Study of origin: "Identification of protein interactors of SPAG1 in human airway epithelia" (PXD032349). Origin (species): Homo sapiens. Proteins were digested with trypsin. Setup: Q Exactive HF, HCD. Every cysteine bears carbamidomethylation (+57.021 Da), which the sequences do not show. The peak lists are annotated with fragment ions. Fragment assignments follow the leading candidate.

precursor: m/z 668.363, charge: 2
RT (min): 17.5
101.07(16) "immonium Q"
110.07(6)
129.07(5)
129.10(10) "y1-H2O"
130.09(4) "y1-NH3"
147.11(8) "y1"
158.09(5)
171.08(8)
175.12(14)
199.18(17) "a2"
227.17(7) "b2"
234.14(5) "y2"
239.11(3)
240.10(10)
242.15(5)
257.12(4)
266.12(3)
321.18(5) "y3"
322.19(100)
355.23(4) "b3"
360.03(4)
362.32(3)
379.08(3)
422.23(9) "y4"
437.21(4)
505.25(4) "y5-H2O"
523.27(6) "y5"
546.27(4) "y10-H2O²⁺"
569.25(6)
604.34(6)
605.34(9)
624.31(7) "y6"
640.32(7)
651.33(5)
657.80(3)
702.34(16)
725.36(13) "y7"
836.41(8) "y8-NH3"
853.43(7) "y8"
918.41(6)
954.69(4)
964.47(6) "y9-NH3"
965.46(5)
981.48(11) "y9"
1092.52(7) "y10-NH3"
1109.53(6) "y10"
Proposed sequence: LLQQQTTTTSSK
Confidence in the match: 0.99
PTMs: none; Elemental formula: C55H98N16O22; Calculated mass: 1334.7042 Da; Intensity explained: 40%; Backbone bonds with an ion: 10 of 11; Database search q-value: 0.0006; Protein's organism: Homo sapiens; Measured neutral mass: 1334.711 Da